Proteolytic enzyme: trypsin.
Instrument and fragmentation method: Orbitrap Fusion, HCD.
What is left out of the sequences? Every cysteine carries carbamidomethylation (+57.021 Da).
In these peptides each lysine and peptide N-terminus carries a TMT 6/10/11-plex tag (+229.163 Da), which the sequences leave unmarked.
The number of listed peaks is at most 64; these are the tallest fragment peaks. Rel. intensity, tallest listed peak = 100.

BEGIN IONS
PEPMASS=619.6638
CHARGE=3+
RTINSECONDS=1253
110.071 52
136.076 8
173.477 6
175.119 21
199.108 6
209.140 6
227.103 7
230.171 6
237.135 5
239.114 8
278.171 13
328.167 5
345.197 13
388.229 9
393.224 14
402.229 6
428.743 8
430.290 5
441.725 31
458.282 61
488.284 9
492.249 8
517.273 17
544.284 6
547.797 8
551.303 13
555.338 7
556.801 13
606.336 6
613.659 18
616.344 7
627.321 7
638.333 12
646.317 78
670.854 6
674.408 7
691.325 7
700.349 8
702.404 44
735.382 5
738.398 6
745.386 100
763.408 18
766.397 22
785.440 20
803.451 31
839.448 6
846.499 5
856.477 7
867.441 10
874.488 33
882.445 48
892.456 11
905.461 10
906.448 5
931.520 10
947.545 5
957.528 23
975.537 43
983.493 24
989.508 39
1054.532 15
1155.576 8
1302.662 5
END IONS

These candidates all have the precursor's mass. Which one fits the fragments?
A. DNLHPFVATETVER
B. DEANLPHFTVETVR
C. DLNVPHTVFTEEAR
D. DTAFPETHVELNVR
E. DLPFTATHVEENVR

E
Matching the b and y ions to the spectrum gives 2 for A, 2 for B, 4 for C, 6 for D and 23 for E.

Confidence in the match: 0.99
Annotated peaks:
Imm-H: 110.071
y1: 175.119
int HV-CO: 209.140
tag ion: 230.171
int HV: 237.135
int TH: 239.114
b1: 345.197
y3: 388.229
a2: 430.290
y7++: 441.725
b2: 458.282
y8++: 492.249
y4: 517.273
b8-H2O++: 547.797
b3: 555.338
b8++: 556.801
b9++: 606.336
precursor-H2O+++: 613.659
y5: 646.317
b10++: 670.854
a4: 674.408
y12++: 700.349
b4: 702.404
b11++: 735.382
y6: 745.386
b5-H2O: 785.440
b5: 803.451
a6: 846.499
b6-H2O: 856.477
b6: 874.488
y7: 882.445
a7: 947.545
b7-H2O: 957.528
b7: 975.537
y8: 983.493
y9: 1054.532
y10: 1155.576